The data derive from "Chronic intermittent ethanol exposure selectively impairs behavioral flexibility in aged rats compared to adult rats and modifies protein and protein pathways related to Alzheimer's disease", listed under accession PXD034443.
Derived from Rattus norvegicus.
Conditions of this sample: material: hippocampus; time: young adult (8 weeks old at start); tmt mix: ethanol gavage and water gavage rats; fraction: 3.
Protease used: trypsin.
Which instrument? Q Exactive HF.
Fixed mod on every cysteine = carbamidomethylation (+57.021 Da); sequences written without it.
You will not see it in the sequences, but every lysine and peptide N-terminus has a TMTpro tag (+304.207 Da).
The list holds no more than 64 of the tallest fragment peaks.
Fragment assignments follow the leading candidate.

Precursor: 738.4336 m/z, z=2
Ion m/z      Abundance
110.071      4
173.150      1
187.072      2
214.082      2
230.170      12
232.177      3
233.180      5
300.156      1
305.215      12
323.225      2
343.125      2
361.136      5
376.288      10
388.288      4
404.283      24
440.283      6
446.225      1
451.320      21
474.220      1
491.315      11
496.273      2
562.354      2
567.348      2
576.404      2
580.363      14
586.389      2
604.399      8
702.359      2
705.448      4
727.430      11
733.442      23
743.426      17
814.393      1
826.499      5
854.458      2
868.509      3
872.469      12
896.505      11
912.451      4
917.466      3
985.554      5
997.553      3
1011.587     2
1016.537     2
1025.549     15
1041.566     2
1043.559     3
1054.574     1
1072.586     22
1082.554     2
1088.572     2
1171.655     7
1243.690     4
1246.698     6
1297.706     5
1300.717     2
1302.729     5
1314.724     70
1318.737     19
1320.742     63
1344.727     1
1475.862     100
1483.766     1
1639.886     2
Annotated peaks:
mz,ion
451.320,y1 +K
580.363,y2 +E
743.426,y3 +Y
872.469,y4 +E
985.554,y5 +L
1072.586,y6 +S
404.283,b1 +V
491.315,b2 +S
604.399,b3 +L
733.442,b4 +E
896.505,b5 +Y
1025.549,b6 +E
562.354,y2-H2O
854.458,y4-H2O
1054.574,y6-H2O
586.389,b3-H2O
376.288,a1
576.404,a3
705.448,a4
868.509,a5
997.553,a6
1475.862,precursor
305.215,whole tag
Likeliest peptide: VSLEYEK
Certainty: 99%
Mods: only the fixed ones; Elemental formula: C55[13C]14H112N10[15N]4O20; Calculated monoisotopic mass: 1474.8528 Da; Precursor mass error: -0.1 ppm; Cleavages seen: 6 of 6; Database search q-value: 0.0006; Precursor neutral mass: 1474.853 Da